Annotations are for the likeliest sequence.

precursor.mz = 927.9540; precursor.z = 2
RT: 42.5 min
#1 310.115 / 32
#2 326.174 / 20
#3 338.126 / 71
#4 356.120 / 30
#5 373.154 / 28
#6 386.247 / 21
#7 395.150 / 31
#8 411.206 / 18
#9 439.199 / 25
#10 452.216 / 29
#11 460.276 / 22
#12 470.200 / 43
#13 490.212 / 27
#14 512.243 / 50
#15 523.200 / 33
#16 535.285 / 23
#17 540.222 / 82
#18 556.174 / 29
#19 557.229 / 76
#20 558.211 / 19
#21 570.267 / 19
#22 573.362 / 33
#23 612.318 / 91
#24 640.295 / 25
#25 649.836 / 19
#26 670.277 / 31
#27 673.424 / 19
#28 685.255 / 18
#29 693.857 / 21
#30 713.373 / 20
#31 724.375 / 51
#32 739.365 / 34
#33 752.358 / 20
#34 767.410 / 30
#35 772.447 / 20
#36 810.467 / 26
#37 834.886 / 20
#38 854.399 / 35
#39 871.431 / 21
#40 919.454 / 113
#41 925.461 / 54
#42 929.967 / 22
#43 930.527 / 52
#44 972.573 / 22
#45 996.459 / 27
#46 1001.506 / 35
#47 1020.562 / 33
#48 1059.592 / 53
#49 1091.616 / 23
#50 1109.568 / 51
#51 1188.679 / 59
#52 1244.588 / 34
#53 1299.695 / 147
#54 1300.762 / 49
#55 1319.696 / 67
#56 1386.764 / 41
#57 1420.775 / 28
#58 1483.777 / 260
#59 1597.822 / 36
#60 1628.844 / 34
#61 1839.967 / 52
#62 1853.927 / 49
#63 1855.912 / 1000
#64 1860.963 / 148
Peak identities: 767.41: y7, 1001.51: y9 +AY, 649.84: y12^2+ +PVT, 470.20: b6, 557.23: b7 +S, 854.40: b10 +PVT, 1244.59: b14, 356.12: b5-NH3, 919.45: precursor-NH3^2+
Plausible peptides:
#1 GGSGNPSPVTAYGVYLGMK [strong, 90%]
Mods: none
Chemical formula: C82H127N21O26S
Theoretical neutral mass: 1853.8982 Da
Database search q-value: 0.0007
Taxon: Flavobacterium johnsoniae
Precursor neutral mass: 1853.893 Da
Residues the ladder does not order: G1-P6, P8-T10, A11-Y12, G13-V14, Y15-K19

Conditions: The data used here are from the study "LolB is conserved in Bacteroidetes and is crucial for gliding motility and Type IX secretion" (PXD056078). The sample analysed here came from Flavobacterium johnsoniae. Protease: trypsin. Tandem mass spectra were obtained on timsTOF Pro.